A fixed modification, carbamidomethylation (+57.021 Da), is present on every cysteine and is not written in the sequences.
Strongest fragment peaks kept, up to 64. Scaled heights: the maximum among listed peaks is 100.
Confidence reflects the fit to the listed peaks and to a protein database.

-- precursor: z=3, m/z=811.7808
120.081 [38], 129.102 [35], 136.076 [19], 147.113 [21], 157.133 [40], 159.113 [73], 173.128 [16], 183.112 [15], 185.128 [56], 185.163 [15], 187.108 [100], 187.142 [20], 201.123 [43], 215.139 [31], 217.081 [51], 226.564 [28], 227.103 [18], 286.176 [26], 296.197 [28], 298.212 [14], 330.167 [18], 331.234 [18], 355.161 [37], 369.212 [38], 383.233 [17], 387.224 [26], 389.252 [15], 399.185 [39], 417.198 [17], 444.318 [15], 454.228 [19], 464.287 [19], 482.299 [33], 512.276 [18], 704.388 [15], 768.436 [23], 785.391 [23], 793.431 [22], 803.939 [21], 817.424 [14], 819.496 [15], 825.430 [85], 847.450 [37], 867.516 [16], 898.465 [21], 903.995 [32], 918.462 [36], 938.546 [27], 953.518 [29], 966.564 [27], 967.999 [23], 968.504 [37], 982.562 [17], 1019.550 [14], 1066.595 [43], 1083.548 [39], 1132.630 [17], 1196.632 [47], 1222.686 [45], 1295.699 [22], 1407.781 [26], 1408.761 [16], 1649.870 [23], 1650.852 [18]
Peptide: LALAEQKLDIENEFDFIIALK, probability 90%
Calculated monoisotopic mass: 2432.3203 Da
Error: +0.1 ppm
Cleavages seen: 8 of 20
Protein: Beta sliding clamp (Ferpe_1608, H9UDS4)
Residues: 178-198
Organism: Fervidobacterium pennivorans
Observed mass: 2432.321 Da
Order not shown by the fragments: L1-A2, A4-D9, I10-E13, D15-I17, A19-L20
Ion assignments:
120.081,immonium F
129.102,y1-H2O
147.113,y1
157.133,a2
185.128,b2
298.212,b3
331.234,y3
369.212,b7-NH3^2
444.318,y4
819.496,y7
966.564,y8
982.562,b9

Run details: The sample under study is from Fervidobacterium pennivorans DSM 9078. Conditions of this sample: strain: DSM 9078; genome: CP003260. Proteins were proteolysed with trypsin. Which instrument? Orbitrap Exploris 480.